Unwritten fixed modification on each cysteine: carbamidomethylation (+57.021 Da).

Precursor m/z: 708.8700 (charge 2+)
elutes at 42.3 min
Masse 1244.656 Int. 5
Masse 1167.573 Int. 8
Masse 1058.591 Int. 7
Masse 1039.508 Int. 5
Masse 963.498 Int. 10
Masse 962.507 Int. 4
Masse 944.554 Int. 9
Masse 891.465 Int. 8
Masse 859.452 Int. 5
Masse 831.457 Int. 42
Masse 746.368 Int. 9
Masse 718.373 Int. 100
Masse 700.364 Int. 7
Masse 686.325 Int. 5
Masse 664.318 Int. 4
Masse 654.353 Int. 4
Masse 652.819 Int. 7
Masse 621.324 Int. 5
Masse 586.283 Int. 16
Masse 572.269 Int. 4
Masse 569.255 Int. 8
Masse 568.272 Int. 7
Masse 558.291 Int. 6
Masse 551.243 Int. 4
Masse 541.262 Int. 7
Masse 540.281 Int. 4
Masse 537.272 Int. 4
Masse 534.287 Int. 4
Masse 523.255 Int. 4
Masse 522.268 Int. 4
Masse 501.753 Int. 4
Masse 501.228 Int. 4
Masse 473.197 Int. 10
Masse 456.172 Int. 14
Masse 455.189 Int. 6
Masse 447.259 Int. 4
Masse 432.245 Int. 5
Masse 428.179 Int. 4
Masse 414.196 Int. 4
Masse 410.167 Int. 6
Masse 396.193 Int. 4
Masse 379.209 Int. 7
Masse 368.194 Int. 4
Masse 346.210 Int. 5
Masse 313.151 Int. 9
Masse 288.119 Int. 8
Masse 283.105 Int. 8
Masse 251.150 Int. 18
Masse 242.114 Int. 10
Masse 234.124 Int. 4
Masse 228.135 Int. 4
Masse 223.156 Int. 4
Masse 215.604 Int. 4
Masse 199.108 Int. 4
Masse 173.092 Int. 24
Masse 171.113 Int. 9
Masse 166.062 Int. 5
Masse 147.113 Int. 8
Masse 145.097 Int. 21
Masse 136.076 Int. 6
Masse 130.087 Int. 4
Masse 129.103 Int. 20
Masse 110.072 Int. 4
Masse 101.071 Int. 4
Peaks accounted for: 718.373 y8, 831.457 y9, 173.092 b2, 145.097 a2, 129.103 y1-H2O, 586.283 b6, 456.172 b5-NH3, 473.197 b5, 944.554 y10, 147.113 y1, 569.255 b6-NH3, 288.119 b3, 700.364 precursor-NH3++, 568.272 b6-H2O, 1058.591 y11, 455.189 b5-H2O, 558.291 a6, 346.210 y4, 1244.656 y13, 621.324 y7, 447.259 y5, 501.228 PSSTGA internal, 534.287 y6, 130.087 y1-NH3, 414.196 S(+27.99)ANI internal, 228.135 NI internal
Putative peptide: TAS(+27.99)ANIIPSSTGAAK (fairly high)
Calculated mass: 1415.7256 Da
Error: -0.1 ppm
Cleavages seen: 11 of 14
Organism: Ectocarpus siliculosus
Neutral mass: 1415.725 Da
Order taken from the database: T1-A2, G12-A14

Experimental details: The sample derives from Ectocarpus siliculosus. Conditions of this sample: strain: Ec32; material: histones from isolated nuclei; extract: acid-extracted histones, SDS-PAGE gel band, protease digest. Digested with trypsin. Instrument: Q Exactive HF-X (fragmentation by HCD).